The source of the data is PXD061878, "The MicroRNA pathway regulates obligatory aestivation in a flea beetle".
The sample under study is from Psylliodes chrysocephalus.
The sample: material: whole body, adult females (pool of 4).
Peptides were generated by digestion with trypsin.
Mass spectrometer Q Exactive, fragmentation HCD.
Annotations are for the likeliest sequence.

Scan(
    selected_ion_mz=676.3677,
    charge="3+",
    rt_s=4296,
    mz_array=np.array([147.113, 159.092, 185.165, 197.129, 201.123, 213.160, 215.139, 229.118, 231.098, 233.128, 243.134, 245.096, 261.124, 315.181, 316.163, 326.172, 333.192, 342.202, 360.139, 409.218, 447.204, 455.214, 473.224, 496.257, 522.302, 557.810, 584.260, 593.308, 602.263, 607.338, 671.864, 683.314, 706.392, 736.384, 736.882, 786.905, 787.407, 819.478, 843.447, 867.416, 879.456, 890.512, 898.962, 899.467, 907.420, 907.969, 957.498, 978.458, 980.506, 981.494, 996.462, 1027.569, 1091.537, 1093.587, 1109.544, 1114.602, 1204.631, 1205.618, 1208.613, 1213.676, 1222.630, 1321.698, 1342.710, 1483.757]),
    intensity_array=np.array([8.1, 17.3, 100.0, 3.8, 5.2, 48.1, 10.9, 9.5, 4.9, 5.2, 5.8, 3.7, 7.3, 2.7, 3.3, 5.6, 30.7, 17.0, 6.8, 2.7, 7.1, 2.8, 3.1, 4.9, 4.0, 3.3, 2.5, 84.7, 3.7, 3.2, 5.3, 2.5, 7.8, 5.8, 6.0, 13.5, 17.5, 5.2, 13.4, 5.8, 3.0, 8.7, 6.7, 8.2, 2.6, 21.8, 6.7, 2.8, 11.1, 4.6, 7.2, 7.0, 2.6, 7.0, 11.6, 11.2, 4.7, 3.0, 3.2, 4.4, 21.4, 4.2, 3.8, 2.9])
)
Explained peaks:
ion	m/z
a2	185.165
y4	593.308
b2	213.160
y2	333.192
y15^2	907.969
y13^2+i	787.407
imm. W	159.092
b3	342.202
y13^2	786.905
y14^2	843.447
y9	1114.602
int LT	215.139
int VE	229.118
y7	890.512
y15-H2O^2+i	899.467
y1	147.113
y5	706.392
int PY	261.124
int PYW	447.204
y8	1027.569
int TEE	360.139
y15-H2O^2	898.962
y16^2	957.498
y12^2+i	736.882
int EL	243.134
y12^2	736.384
y11^2	671.864
int PY-CO	233.128
int VE-CO	201.123
y6	819.478
y3	496.257
int TE	231.098
y10	1213.676
b12	1321.698
y11	1342.710
int LT-H2O	197.129
y2-NH3	316.163
y9^2	557.810
y10^2	607.338
b11	1208.613
int ELTE	473.224
y2-H2O	315.181
int SHAL	409.218
Assignment: IVELTEEVSHALIPYWK (99%)
Chemical formula: C96H147N21O27
Bonds covered: 16 of 16
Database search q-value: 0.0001
Source protein: Alanine--tRNA ligase (PSYICH_LOCUS14923, A0A9P0DFT0)
Neutral mass: 2026.081 Da
Stretches of unproven order: none